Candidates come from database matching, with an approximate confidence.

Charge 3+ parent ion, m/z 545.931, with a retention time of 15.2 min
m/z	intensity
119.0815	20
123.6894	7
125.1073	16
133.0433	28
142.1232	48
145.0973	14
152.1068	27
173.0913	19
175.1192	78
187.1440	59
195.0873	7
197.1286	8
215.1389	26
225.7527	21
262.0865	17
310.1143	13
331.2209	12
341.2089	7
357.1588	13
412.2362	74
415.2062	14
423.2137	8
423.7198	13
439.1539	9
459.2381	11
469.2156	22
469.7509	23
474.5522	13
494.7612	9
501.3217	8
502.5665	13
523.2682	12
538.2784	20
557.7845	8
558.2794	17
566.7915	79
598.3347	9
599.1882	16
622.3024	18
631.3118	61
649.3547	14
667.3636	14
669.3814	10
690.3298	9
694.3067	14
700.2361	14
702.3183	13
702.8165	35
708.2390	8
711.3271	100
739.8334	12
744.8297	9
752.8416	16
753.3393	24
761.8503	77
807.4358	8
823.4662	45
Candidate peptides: {"LTC[Carbamidomethyl]EGHDHANAVRR": "very high"}
Formula: C65H106N26O22S
Theoretical neutral mass: 1634.7696 Da
Matched intensity: 69%
Backbone bonds with an ion: 10 of 13
Taxon: Streptomyces peucetius
Neutral mass: 1634.771 Da
Residues the ladder does not order: H8-N10, A11-V12
Interpreted peaks: {"133.0433": "C(cam) immonium", "175.1192": "y1", "187.1440": "a2", "195.0873": "internal-GH", "197.1286": "b2-H2O", "215.1389": "b2", "262.0865": "internal-TC[Carbamidomethyl]", "310.1143": "internal-GHD", "331.2209": "y2", "357.1588": "b3-H2O", "412.2362": "y7++", "469.7509": "y8++", "474.5522": "y12+++", "501.3217": "y4", "538.2784": "y9++", "557.7845": "y10-H2O++", "558.2794": "y10-NH3++", "566.7915": "y10++", "622.3024": "y11-H2O++", "631.3118": "y11++", "669.3814": "y6-NH3", "702.3183": "y12-H2O++", "702.8165": "y12-NH3++", "711.3271": "y12++", "752.8416": "y13-H2O++", "753.3393": "y13-NH3++", "761.8503": "y13++", "823.4662": "y7"}

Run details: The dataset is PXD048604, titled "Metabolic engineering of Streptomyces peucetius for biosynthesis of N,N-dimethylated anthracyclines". Sample organism: Streptomyces peucetius subsp. caesius. enzyme=trypsin. Spectra from Q Exactive HF, fragmentation method HCD.